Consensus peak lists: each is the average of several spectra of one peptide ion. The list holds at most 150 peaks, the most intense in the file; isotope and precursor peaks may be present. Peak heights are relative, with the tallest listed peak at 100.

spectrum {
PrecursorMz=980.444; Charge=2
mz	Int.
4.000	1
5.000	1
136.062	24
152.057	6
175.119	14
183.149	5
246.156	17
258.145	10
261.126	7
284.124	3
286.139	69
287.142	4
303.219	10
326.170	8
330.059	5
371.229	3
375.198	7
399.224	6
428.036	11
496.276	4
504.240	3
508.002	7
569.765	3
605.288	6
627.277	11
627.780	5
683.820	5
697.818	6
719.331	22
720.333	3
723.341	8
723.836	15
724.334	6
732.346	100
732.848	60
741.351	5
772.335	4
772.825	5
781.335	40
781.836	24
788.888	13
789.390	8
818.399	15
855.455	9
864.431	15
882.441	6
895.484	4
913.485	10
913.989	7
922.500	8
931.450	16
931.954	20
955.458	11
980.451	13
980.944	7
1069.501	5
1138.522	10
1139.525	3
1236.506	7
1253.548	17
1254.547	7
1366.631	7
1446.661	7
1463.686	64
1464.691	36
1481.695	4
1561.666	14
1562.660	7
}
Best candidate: ADVLPLDS[+79.9663]NHVNTEEAR [confident]
Modifications: phosphorylation on S8
Elemental formula: C78H127N24O33P
Calculated mass: 1958.8735 Da
From protein: Aspartate--tRNA ligase (aspS, P21889)
Location: 105-121
Species: Escherichia coli
Stretches of unproven order: A1-V3, L6-D7
Peak labels: {"175.119": "y1+", "246.156": "y2+", "258.145": "a3+", "286.139": "b3+", "287.142": "b3+ M+1", "326.170": "internal PLD", "371.229": "a4+", "375.198": "y3+", "399.224": "b4+", "496.276": "b5+", "504.240": "y4+", "569.765": "y10-H3PO4++", "605.288": "y5+", "627.277": "y11-H3PO4++", "627.780": "y11-H3PO4++ M+1", "683.820": "y12-H3PO4++", "719.331": "y6+", "720.333": "y6+ M+1", "732.346": "y13-H3PO4++", "732.848": "y13-H3PO4++ M+1", "772.335": "y13-H2O++", "772.825": "y13-NH3++", "781.335": "y13++", "781.836": "y13++ M+1", "788.888": "y14-H3PO4++", "789.390": "y14-H3PO4++ M+1", "818.399": "y7+", "931.450": "precursor-H3PO4++", "931.954": "precursor-H3PO4++ M+1", "955.458": "y8+", "980.451": "precursor++", "980.944": "precursor++ M+1", "1069.501": "y9+", "1138.522": "y10-H3PO4+", "1139.525": "y10-H3PO4+ M+1", "1236.506": "y10+", "1253.548": "y11-H3PO4+", "1254.547": "y11-H3PO4+ M+1", "1366.631": "y12-H3PO4+", "1463.686": "y13-H3PO4+", "1464.691": "y13-H3PO4+ M+1", "1561.666": "y13+", "1562.660": "y13+ M+1"}

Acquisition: The sample derives from Escherichia coli. MS/MS fragmentation: HCD.